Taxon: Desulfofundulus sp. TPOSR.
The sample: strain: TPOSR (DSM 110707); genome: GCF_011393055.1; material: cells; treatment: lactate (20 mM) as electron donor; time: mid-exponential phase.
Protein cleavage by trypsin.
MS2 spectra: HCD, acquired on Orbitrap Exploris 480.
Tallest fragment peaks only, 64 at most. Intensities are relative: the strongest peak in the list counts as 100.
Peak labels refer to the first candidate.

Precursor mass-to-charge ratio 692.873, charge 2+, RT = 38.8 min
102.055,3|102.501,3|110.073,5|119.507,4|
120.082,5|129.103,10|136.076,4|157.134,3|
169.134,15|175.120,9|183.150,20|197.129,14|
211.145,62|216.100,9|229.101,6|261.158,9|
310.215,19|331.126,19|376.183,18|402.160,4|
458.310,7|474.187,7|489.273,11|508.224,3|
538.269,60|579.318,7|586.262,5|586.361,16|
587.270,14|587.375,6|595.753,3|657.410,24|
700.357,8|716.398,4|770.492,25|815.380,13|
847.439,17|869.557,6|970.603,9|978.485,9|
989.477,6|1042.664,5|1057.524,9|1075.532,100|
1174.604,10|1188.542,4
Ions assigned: [(261.158, "y_3 +GGK"), (376.183, "y_4 +N[Deamidated]"), (489.273, "y_5 +L"), (716.398, "y_7 +NI"), (847.439, "y_8 +M"), (978.485, "y_9 +M"), (1075.532, "y_10 +P"), (538.269, "y_10 2+"), (1174.604, "y_11 +V"), (211.145, "b_2 +LP"), (310.215, "b_3 +V"), (129.103, "y_1-H2O"), (183.150, "a_2"), (169.134, "int(PV-CO)"), (197.129, "int(PV)"), (229.101, "int(PM)"), (474.187, "int(PMMN)"), (587.270, "int(PMMNI)"), (700.357, "int(PMMNIL)")]
ID: LPVPMMNILN[Deamidated]GGK [0.99]
Mods: deamidation on N10; Elemental formula: C61H105N15O17S2; Intensity explained: 66%; Cleavages seen: 8 of 12; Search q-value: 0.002; Order taken from the database: L1-P2, N7-I8, G11-K13